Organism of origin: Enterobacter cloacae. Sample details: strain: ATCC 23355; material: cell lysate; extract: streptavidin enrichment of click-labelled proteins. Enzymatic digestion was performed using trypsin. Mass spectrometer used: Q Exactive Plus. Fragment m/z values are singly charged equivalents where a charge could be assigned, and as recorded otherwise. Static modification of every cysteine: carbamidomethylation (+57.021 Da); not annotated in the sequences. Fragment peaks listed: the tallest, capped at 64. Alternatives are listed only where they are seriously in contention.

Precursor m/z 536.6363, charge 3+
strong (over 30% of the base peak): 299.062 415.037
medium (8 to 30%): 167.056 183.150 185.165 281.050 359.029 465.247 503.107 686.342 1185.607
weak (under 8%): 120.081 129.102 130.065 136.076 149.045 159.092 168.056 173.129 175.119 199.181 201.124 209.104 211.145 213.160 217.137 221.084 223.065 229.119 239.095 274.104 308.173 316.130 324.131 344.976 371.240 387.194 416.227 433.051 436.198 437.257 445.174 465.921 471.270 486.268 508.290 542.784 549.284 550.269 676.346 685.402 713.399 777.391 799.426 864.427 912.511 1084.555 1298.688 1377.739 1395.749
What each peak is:
- y1, 175.119
- y3, 436.198
- y4, 549.284
- y5, 686.342
- y6, 799.426
- y7, 912.511
- y9, 1084.555
- y9++, 542.784
- y10, 1185.607
- y11, 1298.688
- y12, 1395.749
- y12+++, 465.921
- b2, 213.160
- y12-H2O, 1377.739
- a2, 185.165
Sequence: VIPLTGDLLHLTCR
P(correct): 99%
PTMs: only the fixed ones
Molecular formula: C71H122N20O20S
Precursor error: +0.4 ppm
Matched intensity: 20%
Neutral mass: 1606.887 Da